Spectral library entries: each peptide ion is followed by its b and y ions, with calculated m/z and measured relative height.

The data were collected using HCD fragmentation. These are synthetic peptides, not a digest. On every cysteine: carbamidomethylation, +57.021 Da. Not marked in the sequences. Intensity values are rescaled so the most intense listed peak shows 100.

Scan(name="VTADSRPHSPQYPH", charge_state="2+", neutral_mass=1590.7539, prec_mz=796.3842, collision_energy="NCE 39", data=[(156.077,100,"y1"),(201.123,9,"b2"),(253.130,87,"y2"),(387.187,2,"b4"),(416.193,7,"y3"),(432.720,4,"b8++"),(476.236,7,"b9++"),(524.762,2,"b10++"),(588.791,9,"b11++"),(603.294,2,"y10++"),(630.321,18,"b6"),(641.304,4,"y5"),(727.373,2,"b7"),(728.336,2,"y6"),(864.432,10,"b8"),(951.464,13,"b9"),(962.448,3,"y8"),(1048.517,3,"b10"),(1176.576,14,"b11"),(1205.581,3,"y10"),(1339.639,8,"b12")])

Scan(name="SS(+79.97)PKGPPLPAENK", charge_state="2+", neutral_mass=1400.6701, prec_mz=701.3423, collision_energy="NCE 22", data=[(147.113,6,"y1"),(261.156,26,"y2"),(480.185,7,"b4"),(537.207,10,"b5"),(558.288,71,"y5"),(574.327,100,"y11++"),(671.372,5,"y6"),(768.425,8,"y7"),(844.396,34,"b8"),(865.478,39,"y8"),(922.499,67,"y9"),(1050.594,24,"y10"),(1141.529,10,"b11"),(1255.572,5,"b12")])

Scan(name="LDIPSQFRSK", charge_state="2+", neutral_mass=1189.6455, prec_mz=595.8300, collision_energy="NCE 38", data=[(147.113,10,"y1"),(229.118,28,"b2"),(234.145,3,"y2"),(376.706,2,"y6++"),(390.246,3,"y3"),(425.233,22,"y7++"),(537.314,7,"y4"),(665.373,12,"y5"),(752.405,39,"y6"),(849.458,100,"y7"),(962.542,8,"y8"),(1077.569,5,"y9")])

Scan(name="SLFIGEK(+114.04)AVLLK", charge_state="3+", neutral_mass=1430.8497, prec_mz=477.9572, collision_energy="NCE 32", data=[(147.113,27,"y1"),(201.123,45,"b2"),(260.197,22,"y2"),(348.192,14,"b3"),(373.281,22,"y3"),(393.266,5,"y6++"),(457.787,13,"y7++"),(472.349,14,"y4"),(486.298,28,"y8++"),(542.840,25,"y9++"),(543.386,21,"y5"),(616.374,11,"y10++"),(672.916,1,"y11++"),(785.524,16,"y6"),(914.567,15,"y7"),(971.588,100,"y8"),(1084.672,6,"y9")])

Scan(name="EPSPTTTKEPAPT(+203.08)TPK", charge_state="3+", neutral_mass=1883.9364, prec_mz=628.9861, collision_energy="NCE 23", data=[(227.103,4,"b2"),(244.166,5,"y2"),(314.135,2,"b3"),(373.700,55,"y5++"),(421.716,1,"b8++"),(457.745,49,"y7++"),(486.238,3,"b9++"),(522.266,2,"y8++"),(570.283,3,"b11++"),(586.314,9,"y9++"),(636.838,9,"y10++"),(649.340,3,"y4"),(687.362,9,"y11++"),(737.885,4,"y12++"),(746.393,100,"y5"),(786.412,18,"y13++"),(817.430,7,"y6"),(829.928,15,"y14++"),(842.425,20,"b8"),(914.483,30,"y7"),(971.468,3,"b9")])

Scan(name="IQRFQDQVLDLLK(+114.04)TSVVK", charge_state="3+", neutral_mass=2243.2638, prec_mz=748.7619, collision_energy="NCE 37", data=[(147.113,32,"y1"),(242.150,11,"b2"),(246.181,19,"y2"),(337.193,6,"b5++"),(345.250,8,"y3"),(394.706,26,"b6++"),(398.251,12,"b3"),(432.282,21,"y4"),(458.735,29,"b7++"),(501.321,4,"y8++"),(508.270,12,"b8++"),(533.329,47,"y5"),(545.319,12,"b4"),(622.325,11,"b10++"),(673.378,21,"b5"),(775.467,49,"y6"),(788.405,100,"b6"),(888.551,37,"y7"),(916.464,96,"b7"),(1001.635,23,"y8"),(1015.532,45,"b8"),(1116.662,38,"y9"),(1128.616,7,"b9"),(1229.746,23,"y10"),(1243.643,49,"b10"),(1356.727,6,"b11"),(1469.811,6,"b12")])

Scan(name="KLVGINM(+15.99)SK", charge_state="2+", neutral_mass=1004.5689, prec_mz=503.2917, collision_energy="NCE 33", data=[(147.113,21,"y1"),(234.145,10,"y2"),(242.186,19,"b2"),(341.255,16,"b3"),(381.180,10,"y3"),(382.702,3,"y7++"),(495.223,24,"y4"),(511.360,5,"b5"),(608.307,9,"y5"),(625.403,2,"b6"),(665.329,64,"y6"),(764.397,100,"y7"),(859.471,5,"b8"),(877.481,40,"y8")])

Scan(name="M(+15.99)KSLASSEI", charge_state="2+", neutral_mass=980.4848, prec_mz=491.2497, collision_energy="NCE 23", data=[(132.102,51,"y1"),(261.145,20,"y2"),(276.138,7,"b2"),(348.177,14,"y3"),(361.181,9,"b7++"),(425.702,45,"b8++"),(435.209,13,"y4"),(476.254,11,"b4"),(506.246,8,"y5"),(547.291,31,"b5"),(634.323,30,"b6"),(706.362,6,"y7"),(721.355,52,"b7"),(850.398,100,"b8")])

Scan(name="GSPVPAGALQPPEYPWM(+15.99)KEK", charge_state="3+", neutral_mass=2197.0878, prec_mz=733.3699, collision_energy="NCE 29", data=[(145.061,5,"b2"),(147.113,5,"y1"),(242.114,25,"b3"),(276.155,2,"y2"),(341.182,26,"b4"),(404.250,3,"y3"),(417.713,4,"y6++"),(499.244,4,"y7++"),(551.286,2,"y4"),(612.292,2,"y9++"),(660.818,43,"y10++"),(724.848,5,"y11++"),(781.390,3,"y12++"),(816.908,2,"y13++"),(834.418,17,"y6"),(845.419,12,"y14++"),(880.937,8,"y15++"),(929.464,100,"y16++"),(978.998,3,"y17++"),(997.481,7,"y7"),(1027.524,3,"y18++"),(1126.524,2,"y8"),(1223.577,12,"y9"),(1320.629,76,"y10"),(1448.688,5,"y11"),(1561.772,2,"y12")])

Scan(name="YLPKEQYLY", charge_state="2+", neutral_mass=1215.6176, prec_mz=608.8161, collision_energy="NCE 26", data=[(182.081,39,"y1"),(277.155,53,"b2"),(295.165,15,"y2"),(380.205,7,"b6++"),(458.229,1,"y3"),(461.737,10,"b7++"),(470.742,53,"y7++"),(518.279,3,"b8++"),(527.284,2,"y8++"),(586.287,1,"y4"),(631.345,1,"b5"),(759.404,60,"b6"),(843.425,2,"y6"),(922.467,39,"b7"),(940.477,100,"y7"),(1035.551,11,"b8"),(1053.562,1,"y8")])

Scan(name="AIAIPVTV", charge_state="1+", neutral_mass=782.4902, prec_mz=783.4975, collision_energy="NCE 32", data=[(185.128,28,"b2"),(219.134,30,"y2"),(256.166,100,"b3"),(318.202,3,"y3"),(369.250,8,"b4"),(415.255,87,"y4"),(466.302,2,"b5"),(528.339,5,"y5")])

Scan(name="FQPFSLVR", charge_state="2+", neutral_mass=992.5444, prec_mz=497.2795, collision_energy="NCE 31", data=[(175.119,3,"y1"),(276.134,17,"b2"),(359.716,17,"y6++"),(474.303,8,"y4"),(621.372,7,"y5"),(718.425,100,"y6")])

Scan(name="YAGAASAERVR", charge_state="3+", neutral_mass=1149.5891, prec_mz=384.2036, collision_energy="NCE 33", data=[(175.119,17,"y1"),(215.648,8,"y3++"),(235.108,9,"b2"),(274.187,5,"y2"),(292.129,2,"b3"),(315.688,2,"y5++"),(359.204,8,"y6++"),(394.722,17,"y7++"),(430.241,13,"y8++"),(430.288,2,"y3"),(458.752,100,"y9++"),(494.270,74,"y10++"),(559.331,2,"y4"),(630.368,3,"y5"),(717.400,6,"y6"),(788.437,3,"y7")])